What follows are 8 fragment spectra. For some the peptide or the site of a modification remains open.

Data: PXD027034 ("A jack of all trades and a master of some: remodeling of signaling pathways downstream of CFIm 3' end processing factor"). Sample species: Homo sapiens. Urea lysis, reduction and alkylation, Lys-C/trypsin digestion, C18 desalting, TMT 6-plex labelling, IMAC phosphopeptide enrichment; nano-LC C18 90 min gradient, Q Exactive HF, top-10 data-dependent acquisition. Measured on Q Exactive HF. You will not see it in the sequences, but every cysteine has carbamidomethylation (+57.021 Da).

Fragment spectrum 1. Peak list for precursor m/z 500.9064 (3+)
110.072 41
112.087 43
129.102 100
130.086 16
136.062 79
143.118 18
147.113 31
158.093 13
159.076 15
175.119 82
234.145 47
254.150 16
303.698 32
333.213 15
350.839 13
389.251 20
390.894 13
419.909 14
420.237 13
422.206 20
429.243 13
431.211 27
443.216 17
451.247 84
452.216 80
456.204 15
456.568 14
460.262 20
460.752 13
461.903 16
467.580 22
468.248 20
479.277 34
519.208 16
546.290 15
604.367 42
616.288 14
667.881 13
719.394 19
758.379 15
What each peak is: none made
Sequences that fit: not identified

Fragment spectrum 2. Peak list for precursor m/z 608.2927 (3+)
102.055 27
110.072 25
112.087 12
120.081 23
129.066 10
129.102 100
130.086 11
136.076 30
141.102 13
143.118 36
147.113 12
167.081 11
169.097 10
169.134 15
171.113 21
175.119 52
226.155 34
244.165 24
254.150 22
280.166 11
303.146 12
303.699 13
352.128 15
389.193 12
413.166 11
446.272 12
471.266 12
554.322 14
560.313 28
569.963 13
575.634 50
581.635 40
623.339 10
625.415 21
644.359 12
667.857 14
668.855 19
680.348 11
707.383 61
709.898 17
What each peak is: none made
Sequences that fit: none found

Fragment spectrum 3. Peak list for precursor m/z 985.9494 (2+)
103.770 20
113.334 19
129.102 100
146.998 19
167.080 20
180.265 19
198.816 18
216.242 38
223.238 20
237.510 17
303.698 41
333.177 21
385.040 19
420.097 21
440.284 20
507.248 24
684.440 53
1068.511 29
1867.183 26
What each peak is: none made
Sequences that fit: unknown

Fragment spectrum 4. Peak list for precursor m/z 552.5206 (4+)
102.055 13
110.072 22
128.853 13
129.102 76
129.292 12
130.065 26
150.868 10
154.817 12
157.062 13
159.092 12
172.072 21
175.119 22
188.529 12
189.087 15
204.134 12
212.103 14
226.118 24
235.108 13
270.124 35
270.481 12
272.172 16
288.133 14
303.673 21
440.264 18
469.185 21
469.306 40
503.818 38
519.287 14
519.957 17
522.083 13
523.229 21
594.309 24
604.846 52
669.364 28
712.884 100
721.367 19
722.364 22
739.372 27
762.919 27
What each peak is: none made
Sequences that fit: unassigned

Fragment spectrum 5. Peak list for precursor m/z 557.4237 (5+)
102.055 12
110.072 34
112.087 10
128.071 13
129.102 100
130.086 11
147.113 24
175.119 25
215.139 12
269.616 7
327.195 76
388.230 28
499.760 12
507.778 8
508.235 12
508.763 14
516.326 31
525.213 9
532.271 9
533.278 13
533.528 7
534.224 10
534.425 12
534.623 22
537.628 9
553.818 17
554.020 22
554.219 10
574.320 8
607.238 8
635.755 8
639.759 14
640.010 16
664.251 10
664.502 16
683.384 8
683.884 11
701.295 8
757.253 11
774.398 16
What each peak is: none made
Sequences that fit: unidentified

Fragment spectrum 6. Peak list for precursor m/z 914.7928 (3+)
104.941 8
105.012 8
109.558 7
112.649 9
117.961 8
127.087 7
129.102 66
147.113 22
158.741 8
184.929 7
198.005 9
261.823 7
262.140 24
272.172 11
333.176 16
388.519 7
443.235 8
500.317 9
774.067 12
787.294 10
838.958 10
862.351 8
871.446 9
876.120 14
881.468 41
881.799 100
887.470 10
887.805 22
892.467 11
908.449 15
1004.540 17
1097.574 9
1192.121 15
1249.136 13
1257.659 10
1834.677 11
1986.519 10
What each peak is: none made
Sequences that fit: no peptide assigned

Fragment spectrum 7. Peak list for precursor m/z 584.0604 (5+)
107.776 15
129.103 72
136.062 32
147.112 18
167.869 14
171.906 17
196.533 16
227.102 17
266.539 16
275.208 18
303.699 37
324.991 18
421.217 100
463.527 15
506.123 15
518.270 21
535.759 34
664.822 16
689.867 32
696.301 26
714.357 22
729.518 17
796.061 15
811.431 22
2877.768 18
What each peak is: none made
Sequences that fit: no reliable match

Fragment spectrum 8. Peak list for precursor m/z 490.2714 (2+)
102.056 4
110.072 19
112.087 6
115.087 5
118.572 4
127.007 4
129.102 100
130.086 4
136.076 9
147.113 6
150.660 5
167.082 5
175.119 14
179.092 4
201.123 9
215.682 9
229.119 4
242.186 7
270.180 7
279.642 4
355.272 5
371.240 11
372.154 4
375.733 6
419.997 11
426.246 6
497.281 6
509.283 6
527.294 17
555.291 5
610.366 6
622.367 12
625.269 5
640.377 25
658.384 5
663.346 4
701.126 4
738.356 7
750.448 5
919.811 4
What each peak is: 112.087 [immonium R-NH3]; 175.119 [y1]; 242.186 [b2]; 355.272 [b3]; 371.240 [y3]; 527.294 [y5-H3PO4]; 625.269 [y5]; 640.377 [y6-H3PO4]; 738.356 [y6]
Sequences that fit:
  LKISS[+79.9663]PVR [moderate, 70%]
  LKIS[+79.9663]SPVR [very low, 25%]